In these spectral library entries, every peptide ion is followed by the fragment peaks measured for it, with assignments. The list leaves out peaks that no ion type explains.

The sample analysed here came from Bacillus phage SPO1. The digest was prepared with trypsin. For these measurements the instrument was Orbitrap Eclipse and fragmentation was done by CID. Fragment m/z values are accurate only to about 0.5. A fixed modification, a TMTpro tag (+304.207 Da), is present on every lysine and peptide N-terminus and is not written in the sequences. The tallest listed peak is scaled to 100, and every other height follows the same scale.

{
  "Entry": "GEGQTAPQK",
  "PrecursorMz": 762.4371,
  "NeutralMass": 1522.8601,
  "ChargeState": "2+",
  "peak_list": {"676.18": [100, "y3 or b4"],"848.08": [60, "b6 or y5"],"451.14": [20, "y1"],"747.24": [12, "y4"],"753.08": [10, "prec-18^2+"],"491.07": [10, "b2"],"1073.13": [10, "b8"],"830.09": [9, "b6-18 or y5-18"],"777.09": [8, "b5"],"1074.18": [6, "b8 M+1"],"362.06": [6, "b1"],"657.97": [3, "b4-18"],"463.18": [3, "a2"]}
}
P(correct): 0.98

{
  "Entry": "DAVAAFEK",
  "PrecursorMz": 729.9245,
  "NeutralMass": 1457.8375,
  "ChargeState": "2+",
  "peak_list": {"869.30": [100, "y5"],"1039.32": [87, "y7"],"590.10": [86, "b3"],"661.21": [83, "b4"],"420.15": [61, "b1"],"451.10": [53, "y1"],"1008.25": [49, "b7"],"798.13": [39, "y4"],"491.10": [33, "b2"],"580.07": [27, "y2"],"879.17": [20, "b6"],"968.27": [18, "y6"],"562.17": [12, "a3 or y2-18"],"720.97": [12, "prec-18^2+"]}
}
P(correct): 0.99